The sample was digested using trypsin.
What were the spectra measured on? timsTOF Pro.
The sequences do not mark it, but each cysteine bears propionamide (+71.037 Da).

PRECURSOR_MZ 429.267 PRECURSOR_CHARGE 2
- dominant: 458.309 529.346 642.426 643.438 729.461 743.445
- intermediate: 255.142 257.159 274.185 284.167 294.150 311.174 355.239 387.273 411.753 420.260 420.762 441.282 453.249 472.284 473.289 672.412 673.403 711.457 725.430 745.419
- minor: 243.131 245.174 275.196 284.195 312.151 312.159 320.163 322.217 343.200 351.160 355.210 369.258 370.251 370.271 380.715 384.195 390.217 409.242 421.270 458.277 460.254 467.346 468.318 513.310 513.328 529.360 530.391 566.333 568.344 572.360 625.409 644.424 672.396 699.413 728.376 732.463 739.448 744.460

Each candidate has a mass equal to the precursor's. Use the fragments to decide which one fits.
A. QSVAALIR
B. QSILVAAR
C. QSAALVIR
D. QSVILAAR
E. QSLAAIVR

E, QSLAAIVR.

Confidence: 0.99
Peak assignments: 257.159: y2-NH3, 274.185: y2, 284.195: internal AIV, 311.174: b3-H2O, 312.159: b3-NH3, 343.200: internal SLAA, 369.258: y3-H2O, 370.251: y3-NH3, 387.273: y3, 420.260: prec-H2O^2+, 441.282: y4-NH3, 453.249: b5-H2O, 458.309: y4, 529.346: y5, 566.333: b6-H2O, 625.409: y6-NH3, 642.426: y6, 711.457: y7-H2O, 729.461: y7